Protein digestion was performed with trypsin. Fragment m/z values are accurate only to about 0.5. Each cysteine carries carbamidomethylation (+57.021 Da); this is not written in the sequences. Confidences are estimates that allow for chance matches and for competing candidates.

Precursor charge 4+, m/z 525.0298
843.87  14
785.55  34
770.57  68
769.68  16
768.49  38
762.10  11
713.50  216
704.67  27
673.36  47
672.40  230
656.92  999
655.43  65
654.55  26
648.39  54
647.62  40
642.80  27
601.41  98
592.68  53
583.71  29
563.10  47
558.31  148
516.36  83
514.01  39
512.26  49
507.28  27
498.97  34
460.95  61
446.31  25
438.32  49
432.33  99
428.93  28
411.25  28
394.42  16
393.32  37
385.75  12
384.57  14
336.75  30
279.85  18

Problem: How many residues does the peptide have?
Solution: The peptide has 16 residues.

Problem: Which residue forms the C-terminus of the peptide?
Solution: K = lysine.

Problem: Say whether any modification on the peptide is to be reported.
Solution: Yes, report a heavy SILAC label on K1, a heavy SILAC label on R7 and a heavy SILAC label on K16.

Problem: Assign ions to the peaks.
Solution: 411.25 y3 +QQK(+8), 558.31 y4 +F, 672.40 y5 +N, 336.75 y5²⁺, 785.55 y6 +I, 512.26 b4, 656.92 b10²⁺, 713.50 b11²⁺ +I, 768.49 y6-NH3, 673.36 y5 13C, 769.68 y6-NH3 13C

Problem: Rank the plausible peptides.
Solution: K(+8)LFDEFR(+10)ETQINFQQK(+8) 99%